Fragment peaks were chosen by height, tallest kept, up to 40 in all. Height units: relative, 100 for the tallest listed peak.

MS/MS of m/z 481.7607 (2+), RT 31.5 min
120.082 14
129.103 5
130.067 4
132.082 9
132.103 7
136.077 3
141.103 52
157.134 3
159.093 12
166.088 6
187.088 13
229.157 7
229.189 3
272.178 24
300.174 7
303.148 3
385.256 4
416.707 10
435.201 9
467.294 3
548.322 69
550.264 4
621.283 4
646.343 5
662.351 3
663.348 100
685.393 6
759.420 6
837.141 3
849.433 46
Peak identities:
| m/z | ion |
|---|---|
| 132.10 | y_1 |
| 229.16 | y_2 |
| 385.26 | y_3 |
| 548.32 | y_4 |
| 663.35 | y_5 |
| 849.43 | y_6 |
| 300.17 | b_2 |
| 416.71 | y_6-17^2+ |
| 272.18 | a_2 |
| 435.20 | int(DYR) |
| 621.28 | int(WDYR) |
| 136.08 | immonium Y |
| 159.09 | immonium W |
Peptide: LWDYRPL
Reliability: 99%
Elemental formula: C47H67N11O11; Theoretical neutral mass: 961.5022 Da; Precursor mass error: +4.9 ppm; Intensity explained: 68%; Cleavages seen: 6 of 6; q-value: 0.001; Precursor neutral mass: 961.507 Da

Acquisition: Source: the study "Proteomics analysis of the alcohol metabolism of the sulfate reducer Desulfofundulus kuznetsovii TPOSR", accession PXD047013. The sample is from Desulfofundulus sp. TPOSR. Conditions of this sample: strain: TPOSR (DSM 110707); genome: GCF_011393055.1; material: cells; treatment: methanol (20 mM) as electron donor; time: mid-exponential phase. Digestion of the proteins employed trypsin. Data were collected with HCD fragmentation on Orbitrap Exploris 480.